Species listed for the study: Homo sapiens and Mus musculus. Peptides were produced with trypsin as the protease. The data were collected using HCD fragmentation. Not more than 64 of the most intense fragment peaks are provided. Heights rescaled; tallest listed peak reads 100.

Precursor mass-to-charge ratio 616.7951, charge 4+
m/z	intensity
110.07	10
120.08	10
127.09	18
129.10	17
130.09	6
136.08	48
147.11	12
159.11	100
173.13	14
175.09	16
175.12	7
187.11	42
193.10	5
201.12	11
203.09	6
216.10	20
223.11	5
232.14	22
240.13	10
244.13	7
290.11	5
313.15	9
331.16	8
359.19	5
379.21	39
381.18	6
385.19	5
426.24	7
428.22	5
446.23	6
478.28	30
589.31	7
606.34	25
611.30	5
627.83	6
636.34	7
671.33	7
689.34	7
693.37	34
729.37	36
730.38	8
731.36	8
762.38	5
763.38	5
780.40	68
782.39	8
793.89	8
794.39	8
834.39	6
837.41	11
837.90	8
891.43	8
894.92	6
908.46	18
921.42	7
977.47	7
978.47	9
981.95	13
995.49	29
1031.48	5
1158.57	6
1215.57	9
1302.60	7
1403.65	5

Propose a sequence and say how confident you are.
AMSLVSSDSEGEQNELRNLQEK
Chance of being right: 99%

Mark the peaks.
147.11 [y(1)], 636.34 [y(10)^2+], 729.37 [y(12)^2+], 793.89 [y(13)^2+], 837.41 [y(14)^2+], 894.92 [y(15)^2+], 981.95 [y(17)^2+], 1031.48 [y(18)^2+], 203.09 [b(2)], 290.11 [b(3)], 589.31 [b(6)], 129.10 [y(1)-18], 130.09 [y(1)-17], 627.83 [y(10)-17^2+], 385.19 [b(4)-18], 175.09 [a(2)], 794.39 [y(13)^2+ isotope]

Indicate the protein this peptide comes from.
Inositol 1,4,5-trisphosphate-gated calcium channel ITPR1 (ITPR1, Q14643, Homo sapiens), residues 2688 to 2709; it is shared, with other genes numbering 1.

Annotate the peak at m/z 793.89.
For m/z 793.89, the assignment is y(13)^2+: the last 13 residues (EGEQNELRNLQEK), charge 2+.

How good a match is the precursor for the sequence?
From the calculated m/z, 616.7960, an error of -1.4 ppm follows.

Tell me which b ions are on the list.
b2, b3 and b6.